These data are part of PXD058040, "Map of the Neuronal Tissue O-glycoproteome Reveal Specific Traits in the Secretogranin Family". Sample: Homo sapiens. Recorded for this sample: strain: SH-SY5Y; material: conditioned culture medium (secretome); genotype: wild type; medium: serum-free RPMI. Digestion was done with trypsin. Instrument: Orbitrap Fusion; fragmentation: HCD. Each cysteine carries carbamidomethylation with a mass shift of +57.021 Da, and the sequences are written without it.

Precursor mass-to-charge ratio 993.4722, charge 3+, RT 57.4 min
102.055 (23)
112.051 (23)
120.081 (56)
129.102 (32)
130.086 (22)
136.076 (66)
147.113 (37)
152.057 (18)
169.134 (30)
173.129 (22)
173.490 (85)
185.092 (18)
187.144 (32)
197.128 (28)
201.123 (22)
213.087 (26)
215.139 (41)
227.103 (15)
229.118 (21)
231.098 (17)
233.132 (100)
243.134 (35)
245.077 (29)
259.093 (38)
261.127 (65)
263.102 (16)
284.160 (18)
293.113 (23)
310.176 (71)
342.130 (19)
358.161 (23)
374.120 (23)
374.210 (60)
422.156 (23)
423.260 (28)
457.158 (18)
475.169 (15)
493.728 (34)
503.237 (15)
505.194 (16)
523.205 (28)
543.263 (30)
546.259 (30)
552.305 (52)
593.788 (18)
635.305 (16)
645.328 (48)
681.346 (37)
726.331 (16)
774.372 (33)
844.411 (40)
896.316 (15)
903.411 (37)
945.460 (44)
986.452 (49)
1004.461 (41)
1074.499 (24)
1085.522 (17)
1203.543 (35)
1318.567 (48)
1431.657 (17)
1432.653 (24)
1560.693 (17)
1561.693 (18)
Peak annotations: y1 +K (147.113), y2 +Y (310.176), y3 +I (423.260), y4 +E (552.305), y5 +E (681.346), y6 +Y (844.411), y7 +T (945.460), y8 +E (1074.499), y9 +E (1203.543), y10 +D (1318.567), y11 +I (1431.657), y12 +E (1560.693), b2 +M(+15.99)I (261.127), b3 +L (374.210), b5 +GD (546.259), b6 +V (645.328), b7 +E (774.372), b8 +E (903.411), b9 +T (1004.461), y1-H2O (129.102), y1-NH3 (130.086), b2-CH4SO (197.128), b9-H2O (986.452), b10-H2O (1085.522), a2 (233.132), internal-TV-CO (173.129), internal-TI-CO (187.144), internal-TV (201.123), internal-ET-H2O (213.087), internal-TI (215.139), internal-VE (229.118), internal-ET (231.098), internal-IE (243.134), internal-DE (245.077), internal-EE (259.093), internal-YE (293.113), internal-VEE (358.161), internal-DEE (374.120), internal-YEE (422.156), internal-DEET (475.169), internal-EETY (523.205), imm(E) (102.055), imm(Y) (136.076), y11 isotope (1432.653), y12 isotope (1561.693)
Candidate sequences:
  M(+15.99)ILGDVEETVTTIEIDEETYEEIYK, probability 0.99
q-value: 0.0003
Order not shown by the fragments: M1-I2, G4-D5, V10-I13